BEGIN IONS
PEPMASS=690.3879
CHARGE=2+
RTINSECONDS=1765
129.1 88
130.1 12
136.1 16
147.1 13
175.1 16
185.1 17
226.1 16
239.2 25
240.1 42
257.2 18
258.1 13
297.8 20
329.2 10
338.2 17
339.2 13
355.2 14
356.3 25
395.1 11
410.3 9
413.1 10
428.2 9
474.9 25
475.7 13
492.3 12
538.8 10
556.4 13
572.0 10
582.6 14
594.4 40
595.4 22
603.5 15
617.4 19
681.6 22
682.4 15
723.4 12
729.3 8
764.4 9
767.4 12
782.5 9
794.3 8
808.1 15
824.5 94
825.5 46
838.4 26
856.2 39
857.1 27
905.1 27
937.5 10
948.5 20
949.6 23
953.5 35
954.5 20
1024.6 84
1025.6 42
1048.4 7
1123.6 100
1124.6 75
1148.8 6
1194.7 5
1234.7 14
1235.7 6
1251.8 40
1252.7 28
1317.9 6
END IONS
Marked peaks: y1 (175.1) | y6 (824.5) | y6++ (413.1) | y7 (953.5) | y8 (1024.6) | y9 (1123.6) | y10 (1251.8) | b2 (257.2) | b3 (356.3) | b5 (556.4) | b10++ (603.5) | y10-NH3 (1234.7) | b2-H2O (239.2) | b2-NH3 (240.1) | b4-NH3 (410.3) | y2 or b3-H2O (338.2) | precursor-H2O++ (681.6) | immonium Y (136.1) | y6 iso1 (825.5) | y7 iso1 (954.5) | y8 iso1 (1025.6) | y9 iso1 (1124.6) | y10-NH3 iso1 (1235.7) | y10 iso1 (1252.7)
Interpretation: KQVAEPYILYR (0.99)
Mods: none
Calculated monoisotopic mass: 1378.7609 Da
Precursor mass error: +0.3 ppm
Share of listed intensity explained: 54%
Bonds covered: 6 of 10
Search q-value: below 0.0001
Taxon: Mus musculus
Observed mass: 1378.761 Da
Residues the ladder does not order: P6-Y10

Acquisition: Sample organism: Mus musculus. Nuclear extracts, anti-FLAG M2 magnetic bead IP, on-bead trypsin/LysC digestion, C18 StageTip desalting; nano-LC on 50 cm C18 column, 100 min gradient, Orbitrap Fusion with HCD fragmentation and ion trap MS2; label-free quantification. Recorded for this sample: strain: TX1072 female embryonic stem cell line or derived clone; material: embryonic stem cell nuclear extract; extract: anti-FLAG immunoprecipitation, on-bead digest. Proteolytic enzyme: trypsin. These are HCD spectra acquired on Orbitrap Fusion. Fragment tolerance: 0.5 m/z.